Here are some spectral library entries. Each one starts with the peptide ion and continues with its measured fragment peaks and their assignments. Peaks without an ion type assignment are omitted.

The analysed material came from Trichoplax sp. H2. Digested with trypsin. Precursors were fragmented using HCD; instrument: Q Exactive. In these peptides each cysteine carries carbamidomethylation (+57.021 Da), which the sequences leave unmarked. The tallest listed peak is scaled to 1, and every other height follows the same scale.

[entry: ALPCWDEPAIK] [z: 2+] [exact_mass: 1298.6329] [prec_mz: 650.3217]
M/Z,Rel. Int.,assignment
558.263,1.000,y9++
157.133,0.472,a2
258.090,0.428,internal-PC
147.113,0.339,y1
858.435,0.330,y7
428.286,0.302,y4
129.102,0.245,y1-H2O
230.095,0.232,internal-PC-CO
130.086,0.177,y1-NH3
1018.460,0.176,y8
1115.515,0.164,y9
185.128,0.127,b2
559.193,0.098,internal-PCWD
672.351,0.091,y6
557.328,0.087,y5
688.237,0.082,internal-PCWDE
260.196,0.081,y2
444.170,0.061,internal-PCW
509.736,0.061,y8++
969.408,0.037,b8
$$$$
Reliability: very high

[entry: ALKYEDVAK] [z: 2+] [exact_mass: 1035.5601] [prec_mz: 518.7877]
M/Z,Rel. Int.,assignment
129.102,1.000,y1-H2O
84.081,0.449,imm. K-NH3
86.097,0.432,imm. L/I
157.133,0.404,a2
147.113,0.316,y1
724.350,0.288,y6
130.086,0.197,y1-NH3
426.726,0.174,y7++
852.448,0.125,y7
218.150,0.096,y2
185.128,0.095,b2
102.055,0.094,imm. E
72.081,0.093,imm. V
317.218,0.087,y3
136.075,0.075,imm. Y
561.287,0.061,y5
$$$$
Reliability: very high

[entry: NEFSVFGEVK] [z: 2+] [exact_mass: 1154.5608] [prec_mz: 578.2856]
M/Z,Rel. Int.,assignment
120.081,1.000,imm. F
216.098,0.405,a2
129.102,0.364,y1-H2O
244.092,0.277,b2
102.055,0.273,imm. E
147.112,0.250,y1
226.082,0.208,b2-H2O
912.485,0.192,y8
84.081,0.191,imm. K-NH3
84.045,0.157,imm. E-H2O
765.416,0.156,y7
246.180,0.136,y2
432.244,0.135,y4
87.056,0.134,a1
678.373,0.115,y6
130.086,0.113,y1-NH3
895.446,0.092,y8-NH3
334.141,0.063,internal-FGE
$$$$
Reliability: very high

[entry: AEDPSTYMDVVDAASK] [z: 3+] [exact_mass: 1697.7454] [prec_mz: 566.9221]
M/Z,Rel. Int.,assignment
136.075,1.000,imm. Y
590.313,0.819,y6
804.407,0.560,y8
129.102,0.525,y1-H2O
491.245,0.422,y5
147.113,0.391,y1
201.086,0.327,b2
376.219,0.311,y4
173.092,0.309,a2
234.145,0.299,y2
764.308,0.269,b7
187.107,0.249,internal-DV-CO
689.384,0.236,y7
305.181,0.233,y3
130.086,0.205,y1-NH3
185.092,0.200,internal-PS
268.128,0.181,internal-PST-H2O
247.074,0.178,internal-MD
935.453,0.162,y9
215.102,0.154,internal-DV
286.140,0.150,internal-PST
601.247,0.138,b6
695.267,0.132,internal-PSTYMD
$$$$
Reliability: very high

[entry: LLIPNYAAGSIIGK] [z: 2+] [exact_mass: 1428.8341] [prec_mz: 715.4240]
M/Z,Rel. Int.,assignment
227.175,1.000,b2
1090.587,0.614,y11
199.180,0.516,a2
186.123,0.421,y2-H2O
545.797,0.421,y11++
212.102,0.342,internal-PN
136.075,0.175,imm. Y
879.482,0.153,y9
129.102,0.142,y1-H2O
204.134,0.135,y2
645.390,0.104,y7
147.113,0.057,y1
993.527,0.054,y10
201.123,0.049,internal-SI
340.259,0.044,b3
574.350,0.044,y6
375.167,0.042,internal-PNY
317.218,0.041,y3
130.086,0.038,y1-NH3
602.337,0.035,y12++
211.143,0.034,internal-IP
$$$$
Reliability: very high